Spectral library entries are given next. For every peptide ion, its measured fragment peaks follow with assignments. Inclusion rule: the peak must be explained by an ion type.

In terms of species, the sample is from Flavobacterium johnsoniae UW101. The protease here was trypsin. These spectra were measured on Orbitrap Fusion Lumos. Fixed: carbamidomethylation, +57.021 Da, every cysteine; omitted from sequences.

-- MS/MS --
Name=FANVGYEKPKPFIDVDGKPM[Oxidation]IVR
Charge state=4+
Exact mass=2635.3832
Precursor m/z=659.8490
|m/z|height %|annotation|
|---:|---:|---:|
|175.118|18|y1|
|191.117|76|a2|
|219.112|54|b2|
|271.139|9|int(NVG)|
|284.183|7|y5-CH4SO++|
|316.182|19|y5++|
|333.154|56|b3|
|350.133|9|int(GYE)|
|358.211|8|int(PFI)|
|408.740|20|y7++|
|473.237|21|int(PFID)|
|515.786|7|y9++|
|567.358|100|y5-CH4SO|
|573.301|11|y10++|
|583.357|9|int(PKPFI)|
|629.842|7|y11++|
|630.342|8|y11++ iso1|
|631.356|87|y5|
|687.330|8|int(PFIDVD)|
|698.382|9|int(PKPFID)|
|703.374|10|y12++|
|719.901|30|y13-CH4SO++|
|735.725|13|y19+++|
|751.900|32|y13++|
|752.473|44|y7-CH4SO|
|816.467|30|y7|
|832.473|14|y15-CH4SO++|
|864.472|22|y15++|
|867.497|39|y8-CH4SO|
|931.494|29|y8|
|966.564|19|y9-CH4SO|
|1030.562|13|y9|
|1081.590|35|y10-CH4SO|
|1145.587|22|y10|
|1194.672|9|y11-CH4SO|
|1258.669|7|y11|
|1438.789|21|y13-CH4SO|
|1502.786|10|y13|
Estimated confidence: 99%

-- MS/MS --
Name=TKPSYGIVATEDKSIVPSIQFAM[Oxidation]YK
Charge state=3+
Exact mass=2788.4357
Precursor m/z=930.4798
|m/z|height %|annotation|
|---:|---:|---:|
|212.138|15|b2-H2O|
|230.148|36|b2|
|292.165|7|y2-H2O|
|308.122|6|int(SYG)|
|310.174|18|y2|
|330.143|14|int(PSY-H2O)|
|334.174|7|int(YGI)|
|347.169|9|int(QFA)|
|348.154|11|int(PSY)|
|393.211|17|y3-CH4SO|
|405.175|37|int(PSYG)|
|426.232|21|int(PSIQ)|
|457.209|14|y3|
|464.247|15|y4-CH4SO|
|518.258|34|int(PSYGI)|
|528.246|14|y4|
|573.299|10|int(PSIQF)|
|611.316|18|y5-CH4SO|
|617.325|24|int(PSYGIV)|
|644.334|11|int(PSIQFA)|
|675.314|18|y5|
|739.376|10|b14++|
|747.402|7|b7|
|803.369|13|y6|
|852.462|8|y7-CH4SO|
|939.483|11|y8-CH4SO|
|1003.487|10|y8|
|1036.539|100|y9-CH4SO|
|1100.536|75|y9|
|1135.606|20|y10-CH4SO|
|1199.604|10|y10|
|1200.610|14|y10 iso1|
|1262.626|7|b12|
|1399.725|7|y12|
Estimated confidence: 99%

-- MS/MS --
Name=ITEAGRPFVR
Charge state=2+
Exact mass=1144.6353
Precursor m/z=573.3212
|m/z|height %|annotation|
|---:|---:|---:|
|112.086|6|immonium R-NH3|
|158.092|6|y1-NH3|
|175.118|100|y1|
|187.143|40|a2|
|197.128|20|b2-H2O|
|203.102|11|int(TE-CO)|
|213.086|3|int(TE-H2O)|
|215.138|31|b2|
|231.097|14|int(TE)|
|245.128|3|int(PF)|
|257.160|3|y2-NH3|
|274.186|4|y2|
|302.134|7|int(TEA)|
|326.170|18|b3-H2O|
|344.180|5|b3|
|366.218|4|y6++|
|401.736|80|y7++|
|415.217|4|b4|
|466.257|12|y8++|
|501.280|8|y4-NH3|
|508.269|9|y9-NH3++|
|516.781|33|y9++|
|518.307|75|y4|
|564.318|46|precursor-H2O++|
|600.347|7|a6|
|611.314|3|b6-NH3|
|628.340|33|b6|
|657.380|4|y5-NH3|
|714.401|45|y6-NH3|
|731.429|5|y6|
|785.438|70|y7-NH3|
|802.463|6|y7|
|844.464|6|a8|
|872.463|17|b8|
|914.480|76|y8-NH3|
|931.507|10|y8|
|943.531|57|a9|
|971.525|49|b9|
|1015.527|68|y9-NH3|
|1032.554|7|y9|
Estimated confidence: 99%

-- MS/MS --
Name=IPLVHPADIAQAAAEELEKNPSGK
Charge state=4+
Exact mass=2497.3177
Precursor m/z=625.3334
|m/z|height %|annotation|
|---:|---:|---:|
|183.148|51|a2|
|200.102|37|int(AQ)|
|201.086|27|int(AE)|
|204.133|25|y2|
|211.143|51|b2|
|237.133|21|int(VH)|
|271.138|26|int(AQA)|
|284.123|50|int(PAD)|
|310.212|17|int(PLV)|
|330.129|23|int(AEE)|
|350.217|16|int(LVH)|
|370.209|18|y4-H2O|
|388.217|100|y4|
|397.205|15|int(PADI)|
|422.238|51|b8++|
|447.269|61|int(PLVH)|
|501.264|16|y9++|
|502.261|61|y5|
|556.779|17|y10-H2O++|
|560.353|22|b5|
|596.300|25|int(PADIAQ)|
|601.303|35|y11++|
|630.352|31|y6|
|636.823|52|y12++|
|672.343|36|y13++|
|727.860|31|y14-NH3++|
|759.396|73|y7|
|843.468|75|b8|
|872.478|58|y8|
|921.457|16|y18++|
|969.982|36|y19++|
|970.486|47|y19++ iso1|
|1001.522|47|y9|
|1130.564|61|y10|
|1201.597|55|y11|
|1272.640|27|y12|
|1343.677|22|y13|
Estimated confidence: 90%
Other contenders: IPLVHPADAIQAAAEELEKNPSGK (prob. 5%)